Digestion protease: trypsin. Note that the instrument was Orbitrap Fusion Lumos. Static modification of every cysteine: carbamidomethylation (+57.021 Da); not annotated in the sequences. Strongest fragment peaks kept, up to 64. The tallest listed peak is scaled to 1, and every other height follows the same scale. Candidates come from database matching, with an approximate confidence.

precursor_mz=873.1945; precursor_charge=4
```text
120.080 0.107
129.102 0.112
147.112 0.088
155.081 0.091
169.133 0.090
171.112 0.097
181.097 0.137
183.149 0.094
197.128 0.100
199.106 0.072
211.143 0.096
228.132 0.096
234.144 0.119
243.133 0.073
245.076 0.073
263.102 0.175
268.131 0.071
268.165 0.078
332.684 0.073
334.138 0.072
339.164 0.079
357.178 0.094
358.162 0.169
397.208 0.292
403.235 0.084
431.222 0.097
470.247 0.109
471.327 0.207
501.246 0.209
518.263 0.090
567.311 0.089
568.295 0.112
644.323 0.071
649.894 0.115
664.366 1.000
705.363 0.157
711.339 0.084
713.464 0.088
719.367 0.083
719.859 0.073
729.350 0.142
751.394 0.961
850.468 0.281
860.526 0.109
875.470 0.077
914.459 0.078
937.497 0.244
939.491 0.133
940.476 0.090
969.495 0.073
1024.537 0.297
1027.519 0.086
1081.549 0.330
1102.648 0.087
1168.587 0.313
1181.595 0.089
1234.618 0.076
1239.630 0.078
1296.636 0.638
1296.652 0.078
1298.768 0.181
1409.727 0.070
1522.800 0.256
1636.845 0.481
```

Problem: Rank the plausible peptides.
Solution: DKNNKEPIIEDILNLESSPTASGSSVSPGLYSK (0.99)

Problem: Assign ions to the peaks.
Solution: 129.10: y1-H2O, 147.11: y1, 155.08: int. PG, 171.11: int. GL, 183.15: int. PI-CO, 199.11: y3²⁺, 211.14: int. PI, 228.13: int. LN, 234.14: y2, 243.13: int. IE, 245.08: int. ED, 268.17: int. PGL, 332.68: y6²⁺, 339.16: int. NLE-H2O, 357.18: int. NLE, 358.16: int. IED, 397.21: y3, 470.25: b8²⁺, 518.26: int. PGLYS, 567.31: y5, 568.30: int. PIIED, 664.37: y6, 705.36: b12²⁺, 711.34: b6-H2O, 719.37: y15²⁺, 729.35: b6, 751.39: y7, 850.47: y8, 875.47: b15²⁺, 937.50: y9, 939.49: b8, 1024.54: y10, 1081.55: y11, 1168.59: y12, 1181.60: b10, 1239.63: y13, 1296.64: b11, 1409.73: b12, 1522.80: b13, 1636.85: b14

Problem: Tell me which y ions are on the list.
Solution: y1, y2, y3, y5, y6, y7, y8, y9, y10, y11, y12, y13 and y15.

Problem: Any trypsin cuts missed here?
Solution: 2 altogether: after K2 and K5.